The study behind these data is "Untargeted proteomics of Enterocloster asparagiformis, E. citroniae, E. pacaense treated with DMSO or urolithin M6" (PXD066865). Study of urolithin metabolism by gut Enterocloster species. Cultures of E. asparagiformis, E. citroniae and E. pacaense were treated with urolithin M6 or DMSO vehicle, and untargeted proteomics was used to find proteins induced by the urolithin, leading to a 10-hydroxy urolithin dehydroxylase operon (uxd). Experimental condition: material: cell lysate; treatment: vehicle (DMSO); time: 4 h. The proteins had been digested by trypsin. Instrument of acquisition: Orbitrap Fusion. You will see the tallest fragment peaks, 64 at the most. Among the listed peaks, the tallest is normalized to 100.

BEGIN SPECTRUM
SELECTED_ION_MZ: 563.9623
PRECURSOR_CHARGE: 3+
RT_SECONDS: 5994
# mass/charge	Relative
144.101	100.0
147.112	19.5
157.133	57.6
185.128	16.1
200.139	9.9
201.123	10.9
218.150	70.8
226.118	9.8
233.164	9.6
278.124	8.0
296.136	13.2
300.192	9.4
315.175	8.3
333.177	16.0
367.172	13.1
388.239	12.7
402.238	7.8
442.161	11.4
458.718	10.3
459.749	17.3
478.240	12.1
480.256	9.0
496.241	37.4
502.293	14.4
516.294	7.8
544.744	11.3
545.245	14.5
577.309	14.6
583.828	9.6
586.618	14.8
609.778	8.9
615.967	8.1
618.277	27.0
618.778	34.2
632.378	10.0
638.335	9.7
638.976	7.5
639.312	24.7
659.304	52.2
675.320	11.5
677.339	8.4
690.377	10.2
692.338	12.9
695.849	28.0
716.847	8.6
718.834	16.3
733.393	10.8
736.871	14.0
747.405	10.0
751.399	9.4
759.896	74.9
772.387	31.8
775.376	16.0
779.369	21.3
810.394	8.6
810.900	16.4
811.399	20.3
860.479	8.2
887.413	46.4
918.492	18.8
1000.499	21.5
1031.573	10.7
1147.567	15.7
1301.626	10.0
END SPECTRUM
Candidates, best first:
1) IK(cm)DKFLDLYYDAK - tentative
Observed mass: 1688.865 Da
Assigned peaks: y1+ at 147.112; y2-H2O+ at 200.139; y2-NH3+ at 201.123; y2+ at 218.150; b2+ at 300.192; y3+ at 333.177; b6++ at 402.238; internal YYD at 442.161; b7++ at 459.749; y4+ at 496.241; b8++ at 516.294; y10++ at 638.335; y5+ at 659.304; b5+ at 690.377; y11++ at 695.849; b11++ at 736.871; y6+ at 772.387; y7+ at 887.413; b7+ at 918.492; y8+ at 1000.499; b8+ at 1031.573; y9+ at 1147.567